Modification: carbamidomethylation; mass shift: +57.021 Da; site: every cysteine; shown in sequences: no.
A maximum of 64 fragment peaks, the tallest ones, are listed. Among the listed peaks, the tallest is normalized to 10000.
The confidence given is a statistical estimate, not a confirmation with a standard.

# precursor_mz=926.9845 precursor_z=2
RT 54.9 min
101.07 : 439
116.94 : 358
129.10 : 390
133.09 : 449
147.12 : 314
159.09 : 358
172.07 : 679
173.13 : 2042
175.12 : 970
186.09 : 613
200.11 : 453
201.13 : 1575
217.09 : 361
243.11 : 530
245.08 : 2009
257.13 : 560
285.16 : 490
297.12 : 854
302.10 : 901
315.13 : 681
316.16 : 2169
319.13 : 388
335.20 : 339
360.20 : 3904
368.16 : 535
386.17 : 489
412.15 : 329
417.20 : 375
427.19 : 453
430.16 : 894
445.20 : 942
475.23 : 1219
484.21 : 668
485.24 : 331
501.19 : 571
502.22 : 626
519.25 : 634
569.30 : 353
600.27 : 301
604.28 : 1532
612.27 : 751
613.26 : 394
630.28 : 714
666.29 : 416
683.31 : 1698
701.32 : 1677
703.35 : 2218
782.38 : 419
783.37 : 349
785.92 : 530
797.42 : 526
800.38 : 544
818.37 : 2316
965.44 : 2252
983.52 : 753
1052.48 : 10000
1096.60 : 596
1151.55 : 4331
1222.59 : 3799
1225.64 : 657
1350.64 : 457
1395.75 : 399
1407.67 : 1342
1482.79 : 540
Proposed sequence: GNAQSGLELSVIDAYTSK
Conf.: probable, 90%
Modified residues: none | Elemental formula: C79H129N21O30 | Monoisotopic mass: 1851.9214 Da | Precursor mass error: +17.8 ppm | Bond coverage: 11 of 17 | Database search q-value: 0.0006 | Observed mass: 1851.954 Da
Ions assigned:
101.07 : 439 imm. Q
116.94 : 358 unknown
129.10 : 390 y1-H2O+
133.09 : 449 unknown
147.12 : 314 y1+
159.09 : 358 unknown
172.07 : 679 b2+
173.13 : 2042 unknown
175.12 : 970 unknown
186.09 : 613 unknown
200.11 : 453 unknown
201.13 : 1575 unknown
217.09 : 361 unknown
243.11 : 530 b3+
245.08 : 2009 unknown
257.13 : 560 unknown
285.16 : 490 unknown
297.12 : 854 unknown
302.10 : 901 unknown
315.13 : 681 unknown
316.16 : 2169 unknown
319.13 : 388 unknown
335.20 : 339 y3+
360.20 : 3904 unknown
368.16 : 535 unknown
386.17 : 489 unknown
412.15 : 329 unknown
417.20 : 375 unknown
427.19 : 453 unknown
430.16 : 894 unknown
445.20 : 942 unknown
475.23 : 1219 unknown
484.21 : 668 unknown
485.24 : 331 unknown
501.19 : 571 unknown
502.22 : 626 unknown
519.25 : 634 unknown
569.30 : 353 y5+
600.27 : 301 unknown
604.28 : 1532 unknown
612.27 : 751 unknown
613.26 : 394 unknown
630.28 : 714 unknown
666.29 : 416 unknown
683.31 : 1698 unknown
701.32 : 1677 unknown
703.35 : 2218 unknown
782.38 : 419 unknown
783.37 : 349 unknown
785.92 : 530 unknown
797.42 : 526 y7+
800.38 : 544 unknown
818.37 : 2316 unknown
965.44 : 2252 unknown
983.52 : 753 y9+
1052.48 : 10000 unknown
1096.60 : 596 y10+
1151.55 : 4331 unknown
1222.59 : 3799 unknown
1225.64 : 657 y11+
1350.64 : 457 unknown
1395.75 : 399 y13+
1407.67 : 1342 unknown
1482.79 : 540 y14+
Likely co-fragmented peptide: SLDEGQAVSFDVEDGQR (2+, m/z 926.44): 175.12 = y1+, 201.13 = b2+, 316.16 = b3+, 360.20 = y3+, 445.20 = b4+, 475.23 = y4+, 502.22 = b5+, 604.28 = y5+, 630.28 = b6+, 701.32 = b7+, 703.35 = y6+, 818.37 = y7+, 965.44 = y8+, 1052.48 = y9+, 1151.55 = y10+, 1222.59 = y11+, 1350.64 = y12+, 1407.67 = y13+

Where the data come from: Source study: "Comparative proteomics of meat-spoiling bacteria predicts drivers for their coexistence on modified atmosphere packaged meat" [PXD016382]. The protease used was trypsin. Note that the data were acquired on Q Exactive HF-X with HCD fragmentation.